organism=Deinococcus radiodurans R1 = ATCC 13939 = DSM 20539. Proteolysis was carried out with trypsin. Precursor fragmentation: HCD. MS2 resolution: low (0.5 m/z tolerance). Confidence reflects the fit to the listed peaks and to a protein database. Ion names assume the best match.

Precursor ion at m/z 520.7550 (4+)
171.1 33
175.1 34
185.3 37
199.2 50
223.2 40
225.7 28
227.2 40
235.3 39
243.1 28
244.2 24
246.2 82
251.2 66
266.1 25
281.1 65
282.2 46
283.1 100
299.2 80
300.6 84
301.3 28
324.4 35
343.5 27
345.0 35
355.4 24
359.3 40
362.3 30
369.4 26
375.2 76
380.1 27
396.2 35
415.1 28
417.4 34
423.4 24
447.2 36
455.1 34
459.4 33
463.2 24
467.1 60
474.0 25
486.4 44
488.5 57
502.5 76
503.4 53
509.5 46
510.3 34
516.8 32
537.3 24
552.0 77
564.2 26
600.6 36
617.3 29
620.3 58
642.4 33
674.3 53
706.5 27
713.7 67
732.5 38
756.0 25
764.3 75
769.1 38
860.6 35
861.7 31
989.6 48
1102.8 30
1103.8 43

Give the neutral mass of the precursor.
The value is 2078.991 Da, the product of (m/z − 1.00728) and 4.

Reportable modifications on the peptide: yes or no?
No.

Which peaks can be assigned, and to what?
175.1 is y1; 246.2 is y2; 375.2 is y3; 447.2 is y11+++; 488.5 is y4; 537.3 is b4-NH3 or b9-H2O++; 552.0 is y9++; 564.2 is y14+++; 617.3 is y5; 620.3 is y10++; 713.7 is y12++; 732.5 is y6 or b12++; 764.3 is y13++; 860.6 is y7; 989.6 is y8; 1102.8 is y9

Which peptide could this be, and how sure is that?
QDFYTSVHIEKDEIEAR, very high

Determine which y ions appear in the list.
y1, y2, y3, y4, y5, y7, y8, y9, y10, y11, y12, y13 and y14.

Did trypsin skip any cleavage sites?
Count: 1. Location: after K11.

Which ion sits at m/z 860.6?
At m/z 860.6 the ion is y7, which denotes the last 7 residues (KDEIEAR), charge 1+.